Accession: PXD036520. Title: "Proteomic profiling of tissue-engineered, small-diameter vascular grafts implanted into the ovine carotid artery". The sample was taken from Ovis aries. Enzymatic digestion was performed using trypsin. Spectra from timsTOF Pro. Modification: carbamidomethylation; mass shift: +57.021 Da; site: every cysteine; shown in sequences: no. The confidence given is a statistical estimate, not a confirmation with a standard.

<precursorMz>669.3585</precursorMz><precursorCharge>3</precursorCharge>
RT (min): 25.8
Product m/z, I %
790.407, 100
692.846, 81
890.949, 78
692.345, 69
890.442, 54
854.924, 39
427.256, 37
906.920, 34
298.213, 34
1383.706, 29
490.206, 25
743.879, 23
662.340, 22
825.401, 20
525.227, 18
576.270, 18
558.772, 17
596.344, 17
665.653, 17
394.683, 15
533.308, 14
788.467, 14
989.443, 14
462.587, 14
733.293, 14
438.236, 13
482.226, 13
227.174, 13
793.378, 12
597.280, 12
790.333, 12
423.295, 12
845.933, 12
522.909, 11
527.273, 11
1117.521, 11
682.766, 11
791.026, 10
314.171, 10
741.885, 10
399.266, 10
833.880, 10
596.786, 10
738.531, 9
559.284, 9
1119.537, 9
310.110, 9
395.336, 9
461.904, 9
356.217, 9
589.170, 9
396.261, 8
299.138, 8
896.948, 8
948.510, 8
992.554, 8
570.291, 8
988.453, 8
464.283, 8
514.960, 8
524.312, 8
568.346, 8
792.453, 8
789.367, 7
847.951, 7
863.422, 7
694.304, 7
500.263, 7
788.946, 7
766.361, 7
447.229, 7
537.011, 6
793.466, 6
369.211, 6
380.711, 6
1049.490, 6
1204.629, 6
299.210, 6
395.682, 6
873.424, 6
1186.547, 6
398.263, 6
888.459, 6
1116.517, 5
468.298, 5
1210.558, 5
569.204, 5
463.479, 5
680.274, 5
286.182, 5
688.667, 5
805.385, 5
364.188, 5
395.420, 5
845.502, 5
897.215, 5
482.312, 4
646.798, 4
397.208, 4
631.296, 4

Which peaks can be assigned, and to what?
- b2, 227.17
- b3, 298.21
- int(GIK), 299.21
- int(LAE), 314.17
- y7++, 394.68
- int(PGIK), 396.26
- int(AEPV), 397.21
- b4, 427.26
- y4, 447.23
- int(PVPGI), 464.28
- b5, 524.31
- y10++, 558.77
- y16+++, 570.29
- y5, 576.27
- int(PGIKAE), 596.34
- y13++, 692.35
- y13++ isotope, 692.85
- y14++, 741.89
- y15++, 790.41
- y16-H2O++, 845.93
- y16++, 854.92
- y17++, 890.44
- y17++ isotope, 890.95
- y10, 1116.52
- y13, 1383.71

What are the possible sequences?
LLAEPVPGIKAEPDESNAR
Reliability: near certain